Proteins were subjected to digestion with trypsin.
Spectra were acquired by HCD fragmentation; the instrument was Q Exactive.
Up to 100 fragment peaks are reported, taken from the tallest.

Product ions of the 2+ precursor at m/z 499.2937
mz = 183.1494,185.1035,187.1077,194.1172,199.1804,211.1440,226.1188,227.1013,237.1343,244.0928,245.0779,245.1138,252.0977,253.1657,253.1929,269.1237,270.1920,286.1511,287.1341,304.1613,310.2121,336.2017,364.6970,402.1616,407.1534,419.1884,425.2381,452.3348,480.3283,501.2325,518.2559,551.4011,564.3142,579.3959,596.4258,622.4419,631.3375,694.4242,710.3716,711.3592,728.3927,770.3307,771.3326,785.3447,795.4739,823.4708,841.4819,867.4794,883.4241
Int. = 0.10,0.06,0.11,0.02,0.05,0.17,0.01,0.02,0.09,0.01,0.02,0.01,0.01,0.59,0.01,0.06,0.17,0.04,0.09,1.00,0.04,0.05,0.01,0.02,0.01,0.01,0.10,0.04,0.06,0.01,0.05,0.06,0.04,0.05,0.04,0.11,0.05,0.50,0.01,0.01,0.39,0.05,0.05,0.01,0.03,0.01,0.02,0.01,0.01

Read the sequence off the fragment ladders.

The precursor ion (m/z 499.2937, charge 2+) has a neutral mass of 996.573 Da.

The y series goes from the C-terminus, and its starting value is water plus a proton (19.018):
y2 304.1613: +285.1435 = a gap consistent with E + R, or V + W
y3 419.1884: +115.0271 = D
y4 518.2559: +99.0675 = V
y5 631.3375: +113.0816 = L/I
y6 728.3927: +97.0552 = P
Last y ion to whole peptide (MH+): 269.19 = a gap consistent with L/I + R

We read the b series from the N-terminus, starting from a proton (1.007):
b2 270.1920: +269.1847 = a gap consistent with L/I + R
b4 480.3283: +210.1363 = a gap consistent with L/I + P
b5 579.3959: +99.0676 = V
b6 694.4242: +115.0283 = D
b7 823.4708: +129.0466 = E
MH+ minus water minus the last b ion: 156.10 = R

Result: [gap 269.1847]PLVDER, incomplete where a mass is shown. I and L are not distinguished.

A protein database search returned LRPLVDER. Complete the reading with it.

269.1847: LR, 269.185 by calculation
Whole peptide: calculated 996.572 Da, measured 996.573.

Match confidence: 0.99
Fragment annotation: y2+ = 304.1613, b2-NH3+ = 253.1657, b6+ = 694.4242, y6+ = 728.3927, b2+ = 270.1920, internal-PL = 211.1440, internal-PLVD = 425.2381, internal-PL-CO = 183.1494, y2-NH3+ = 287.1341, a5+ = 551.4011, b4+ = 480.3283, y5+ = 631.3375, y4+ = 518.2559, b5+ = 579.3959, a4+ = 452.3348, y2-H2O+ = 286.1511, internal-PLV = 310.2121, a7+ = 795.4739, y3-NH3+ = 402.1616, internal-DE = 245.0779, y6-NH3+ = 711.3592, y3+ = 419.1884, y6++ = 364.6970, y4-NH3+ = 501.2325, b7+ = 823.4708